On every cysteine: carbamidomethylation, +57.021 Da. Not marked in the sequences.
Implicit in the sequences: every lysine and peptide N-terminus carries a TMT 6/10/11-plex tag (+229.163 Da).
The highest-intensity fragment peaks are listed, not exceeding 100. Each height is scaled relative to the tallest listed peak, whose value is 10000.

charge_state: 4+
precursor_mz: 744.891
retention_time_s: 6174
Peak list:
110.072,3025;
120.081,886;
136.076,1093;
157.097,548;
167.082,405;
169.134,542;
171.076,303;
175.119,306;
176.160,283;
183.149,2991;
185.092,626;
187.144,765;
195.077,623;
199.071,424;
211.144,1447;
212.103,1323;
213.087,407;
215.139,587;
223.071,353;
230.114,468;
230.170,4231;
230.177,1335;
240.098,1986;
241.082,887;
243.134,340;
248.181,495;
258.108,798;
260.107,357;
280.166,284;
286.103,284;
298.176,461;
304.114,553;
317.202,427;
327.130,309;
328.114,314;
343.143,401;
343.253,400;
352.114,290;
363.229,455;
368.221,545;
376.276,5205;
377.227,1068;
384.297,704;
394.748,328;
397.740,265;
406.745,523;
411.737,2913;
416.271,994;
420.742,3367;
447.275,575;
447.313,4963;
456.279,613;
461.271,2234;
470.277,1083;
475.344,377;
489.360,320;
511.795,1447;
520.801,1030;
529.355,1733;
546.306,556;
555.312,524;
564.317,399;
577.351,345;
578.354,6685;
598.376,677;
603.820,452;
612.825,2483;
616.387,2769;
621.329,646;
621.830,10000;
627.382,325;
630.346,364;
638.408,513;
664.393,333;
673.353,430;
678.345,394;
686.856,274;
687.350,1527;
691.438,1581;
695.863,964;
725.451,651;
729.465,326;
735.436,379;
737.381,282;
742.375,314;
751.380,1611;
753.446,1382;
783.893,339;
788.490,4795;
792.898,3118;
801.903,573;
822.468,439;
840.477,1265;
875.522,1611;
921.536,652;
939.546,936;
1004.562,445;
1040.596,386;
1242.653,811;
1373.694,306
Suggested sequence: SVISHSVTSDMQTIEQESPIMAK
Probability correct: 0.99
Chemical formula: C121[13C]8H216N30[15N]2O43S2; Matched intensity: 83%; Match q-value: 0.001; Order not fixed by the main ion series: I14-Q16
Peak assignments: 110.072 (imm. H); 157.097 (SP-CO internal); 167.082 (SP-H2O internal); 183.149 (PI-CO internal); 185.092 (SP internal); 187.144 (TI-CO internal); 211.144 (PI internal); 212.103 (QT-H2O internal); 215.139 (TI internal); 230.114 (QT internal); 230.170 (tag ion); 240.098 (EQ-H2O internal); 243.134 (IE internal); 258.108 (EQ internal); 260.107 (MQ internal); 280.166 (SPI-H2O internal); 286.103 (TSD-H2O internal); 298.176 (SPI internal); 304.114 (TSD internal); 317.202 (b1); 368.221 (b5-H2O²⁺); 376.276 (y1); 377.227 (b5²⁺); 394.748 (y5²⁺); 411.737 (b6-H2O²⁺); 416.271 (b2); 420.742 (b6²⁺); 447.313 (y2); 461.271 (b7-H2O²⁺); 470.277 (b7²⁺); 511.795 (b8-H2O²⁺); 520.801 (b8²⁺); 529.355 (b3); 555.312 (b9-H2O²⁺); 564.317 (b9²⁺); 578.354 (y3); 598.376 (b4-H2O); 612.825 (b10-H2O²⁺); 616.387 (b4); 621.830 (b10²⁺); 678.345 (b11-H2O²⁺); 687.350 (b11²⁺); 691.438 (y4); 725.451 (a5); 735.436 (b5-H2O); 742.375 (b12-H2O²⁺); 751.380 (b12²⁺); 753.446 (b5); 788.490 (y5); 792.898 (b13-H2O²⁺); 801.903 (b13²⁺); 822.468 (b6-H2O); 840.477 (b6); 875.522 (y6); 921.536 (b7-H2O); 939.546 (b7); 1004.562 (y7); 1040.596 (b8); 1242.653 (b10); 1373.694 (b11)

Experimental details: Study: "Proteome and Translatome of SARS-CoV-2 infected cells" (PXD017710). The origin of the sample is Homo sapiens. Recorded for this sample: run type: fraction series; material: cells; fraction: 7. Protein cleavage by trypsin. Acquired on Q Exactive HF with HCD.